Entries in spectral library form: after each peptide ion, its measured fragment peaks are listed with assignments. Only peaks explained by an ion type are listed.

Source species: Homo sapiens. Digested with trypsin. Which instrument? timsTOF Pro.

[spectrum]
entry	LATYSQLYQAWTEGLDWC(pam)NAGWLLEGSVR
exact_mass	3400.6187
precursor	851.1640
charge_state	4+
| 288.118 | 46 | "internal TEG"
| 418.244 | 184 | "y4"
| 431.231 | 62 | "b4-H2O"
| 474.197 | 46 | "internal WTEG"
| 536.271 | 109 | "b5"
| 547.282 | 573 | "y5"
| 646.323 | 127 | "b6-H2O"
| 660.370 | 999 | "y6"
| 664.333 | 85 | "b6"
| 749.416 | 73 | "a7"
| 759.395 | 108 | "b7-H2O"
| 773.451 | 965 | "y7"
| 777.417 | 312 | "b7"
| 922.485 | 75 | "b8-H2O"
| 940.475 | 133 | "b8"
| 959.526 | 195 | "y8"
| 988.471 | 68 | "y17(2+)"
| 1016.555 | 407 | "y9"
| 1068.525 | 87 | "b9"
| 1070.550 | 56 | "y10-NH3"
| 1087.594 | 209 | "y10"
| 1121.557 | 85 | "b10-H2O"
| 1123.536 | 54 | "y19-NH3(2+)"
| 1139.578 | 252 | "b10"
| 1201.630 | 219 | "y11"
Match probability: 99%

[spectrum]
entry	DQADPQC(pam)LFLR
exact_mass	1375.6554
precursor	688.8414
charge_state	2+
| 227.067 | 83 | "b2-NH3"
| 244.094 | 166 | "b2"
| 288.205 | 45 | "y2"
| 298.107 | 28 | "b3-NH3"
| 315.131 | 103 | "b3"
| 413.135 | 75 | "b4-NH3"
| 430.158 | 150 | "b4"
| 435.205 | 21 | "internal C(pam)LF"
| 435.272 | 72 | "y3"
| 474.263 | 269 | "y7(2+)"
| 531.772 | 32 | "y8(2+)"
| 548.359 | 119 | "y4"
| 655.278 | 25 | "b6"
| 680.328 | 40 | "parent-NH3(2+)"
| 722.400 | 223 | "y5"
| 850.461 | 151 | "y6"
| 930.479 | 44 | "y7-NH3"
| 947.514 | 999 | "y7"
| 1062.537 | 311 | "y8"
| 1133.574 | 308 | "y9"
Match probability: 99%